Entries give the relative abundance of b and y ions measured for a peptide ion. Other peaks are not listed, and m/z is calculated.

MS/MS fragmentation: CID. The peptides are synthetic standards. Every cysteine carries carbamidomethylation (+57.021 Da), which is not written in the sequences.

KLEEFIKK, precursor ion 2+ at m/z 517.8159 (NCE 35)
147.1128 ... 460 = y1 / 242.1863 ... 925 = b2 / 268.1837 ... 60 = y4(2+) / 275.2078 ... 1182 = y2 / 324.1736 ... 143 = b5(2+) /
332.7050 ... 47 = y5(2+) / 371.2289 ... 936 = b3 / 388.2918 ... 917 = y3 / 444.7631 ... 942 = b7(2+) / 453.7684 ... 2456 = y7(2+) /
500.2715 ... 5859 = b4 / 535.3602 ... 1316 = y4 / 647.3399 ... 1704 = b5 / 664.4028 ... 1968 = y5 / 760.4240 ... 6464 = b6 /
793.4454 ... 6303 = y6 / 888.5189 ... 9999 = b7 / 906.5295 ... 9320 = y7

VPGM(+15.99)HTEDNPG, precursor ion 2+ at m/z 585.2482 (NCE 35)
173.0921 ... 3340 = y2 / 197.1284 ... 96 = b2 / 254.1499 ... 36 = b3 / 287.1350 ... 1056 = y3 / 320.1496 ... 14 = b6(2+) /
384.6709 ... 201 = b7(2+) / 385.1592 ... 201 = y7(2+) / 401.1853 ... 126 = b4 / 402.1619 ... 148 = y4 / 458.6769 ... 36 = y8(2+) /
499.2058 ... 2666 = b9(2+) / 531.2045 ... 300 = y5 / 535.7140 ... 2058 = y10(2+) / 538.2442 ... 627 = b5 / 547.7322 ... 1604 = b10(2+) /
632.2522 ... 250 = y6 / 639.2919 ... 251 = b6 / 768.3345 ... 604 = b7 / 769.3111 ... 266 = y7 / 883.3615 ... 1426 = b8 /
916.3465 ... 82 = y8 / 973.3680 ... 239 = y9 / 997.4044 ... 9999 = b9 / 1070.4208 ... 28 = y10

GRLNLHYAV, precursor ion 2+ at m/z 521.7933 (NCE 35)
189.1234 ... 111 = y2 / 214.1299 ... 33 = b2 / 221.1321 ... 4 = b4(2+) / 245.1264 ... 8 = y4(2+) / 327.2139 ... 27 = b3 /
346.2036 ... 3906 = b6(2+) / 352.1867 ... 389 = y3 / 415.2320 ... 24 = y7(2+) / 427.7352 ... 9213 = b7(2+) / 441.2568 ... 274 = b4 /
463.2538 ... 9999 = b8(2+) / 489.2456 ... 577 = y4 / 493.2825 ... 845 = y8(2+) / 554.3409 ... 865 = b5 / 602.3297 ... 58 = y5 /
691.3998 ... 3247 = b6 / 716.3726 ... 31 = y6 / 829.4567 ... 71 = y7 / 854.4631 ... 218 = b7 / 925.5002 ... 36 = b8 /
985.5578 ... 2 = y8

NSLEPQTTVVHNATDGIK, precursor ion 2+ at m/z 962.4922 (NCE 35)
315.1663 ... 593 = b3 / 317.2183 ... 985 = y3 / 432.2453 ... 236 = y4 / 444.2089 ... 772 = b4 / 527.2880 ... 446 = y10(2+) /
533.2930 ... 382 = y5 / 541.2617 ... 139 = b5 / 603.8093 ... 97 = b11(2+) / 604.3301 ... 493 = y6 / 628.3357 ... 195 = y12(2+) /
669.3203 ... 249 = b6 / 692.3650 ... 190 = y13(2+) / 696.3493 ... 180 = b13(2+) / 718.3730 ... 1883 = y7 / 740.8914 ... 9999 = y14(2+) /
770.3679 ... 55 = b7 / 805.4127 ... 1534 = y15(2+) / 832.8973 ... 238 = b16(2+) / 855.4319 ... 3452 = y8 / 861.9547 ... 629 = y16(2+) /
871.4156 ... 433 = b8 / 889.4394 ... 519 = b17(2+) / 905.4707 ... 578 = y17(2+) / 954.5003 ... 7431 = y9 / 1053.5687 ... 969 = y10 /
1069.5524 ... 361 = b10 / 1154.6165 ... 1121 = y11 / 1206.6113 ... 755 = b11 / 1255.6641 ... 1459 = y12 / 1320.6543 ... 341 = b12 /
1383.7227 ... 409 = y13 / 1391.6914 ... 188 = b13 / 1480.7754 ... 5937 = y14 / 1492.7390 ... 55 = b14 / 1607.7660 ... 1455 = b15 /
1609.8180 ... 348 = y15 / 1664.7875 ... 25 = b16 / 1777.8715 ... 103 = b17

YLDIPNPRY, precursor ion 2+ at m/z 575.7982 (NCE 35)
182.0812 ... 47 = y1 / 275.1426 ... 6 = y4(2+) / 277.1547 ... 1014 = b2 / 323.6690 ... 113 = y5(2+) / 338.1823 ... 20 = y2 /
380.2110 ... 31 = y6(2+) / 392.1816 ... 2990 = b3 / 435.2350 ... 429 = y3 / 437.7245 ... 71 = y7(2+) / 485.2613 ... 359 = b8(2+) /
494.2665 ... 76 = y8(2+) / 505.2657 ... 3462 = b4 / 549.2780 ... 224 = y4 / 602.3184 ... 113 = b5 / 646.3307 ... 9999 = y5 /
716.3614 ... 225 = b6 / 759.4148 ... 674 = y6 / 813.4141 ... 7 = b7 / 874.4418 ... 3027 = y7 / 969.5153 ... 130 = b8 /
987.5258 ... 69 = y8

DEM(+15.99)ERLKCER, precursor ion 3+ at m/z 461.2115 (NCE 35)
175.1190 ... 1549 = y1 / 232.5997 ... 259 = y3(2+) / 245.0768 ... 1945 = b2 / 296.6472 ... 249 = y4(2+) / 304.1616 ... 576 = y2 /
339.1316 ... 264 = b5(2+) / 353.1892 ... 578 = y5(2+) / 392.1122 ... 637 = b3 / 395.6736 ... 8085 = b6(2+) / 431.2398 ... 3777 = y6(2+) /
459.7211 ... 3 = b7(2+) / 464.1922 ... 693 = y3 / 495.7611 ... 3946 = y7(2+) / 521.1548 ... 664 = b4 / 539.7365 ... 464 = b8(2+) /
569.2788 ... 9999 = y8(2+) / 592.2872 ... 816 = y4 / 604.2578 ... 1573 = b9(2+) / 633.8001 ... 3064 = y9(2+) / 677.2559 ... 452 = b5 /
705.3712 ... 248 = y5 / 790.3400 ... 476 = b6 / 861.4724 ... 9 = y6 / 918.4349 ... 78 = b7 / 1078.4656 ... 6 = b8